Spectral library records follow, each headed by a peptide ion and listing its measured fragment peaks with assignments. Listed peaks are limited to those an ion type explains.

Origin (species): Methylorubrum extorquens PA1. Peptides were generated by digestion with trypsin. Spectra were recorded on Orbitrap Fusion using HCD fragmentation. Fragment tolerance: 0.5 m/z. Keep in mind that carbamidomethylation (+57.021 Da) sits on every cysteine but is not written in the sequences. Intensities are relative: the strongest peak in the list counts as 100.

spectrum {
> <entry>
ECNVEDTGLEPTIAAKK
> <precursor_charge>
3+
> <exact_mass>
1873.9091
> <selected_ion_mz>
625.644
   mass/charge         I(rel)            ion
--------------------------------------------
        272.10             32         b2-H2O
        290.17             11             b2
        346.35             13             y3
        364.85             84          y7 2+
        386.17             46         b3-H2O
        417.25             13             y4
        503.45             15             b4
        530.46             19             y5
        622.70             19 y12 2+ or b11 2+
        686.87             39         y13 2+
        728.61            100             y7
        729.59             29     y7 isotope
        736.75             12         y14 2+
        793.66             16         y15 2+
        857.63             28             y8
        858.72             13     y8 isotope
}
Match probability: 0.99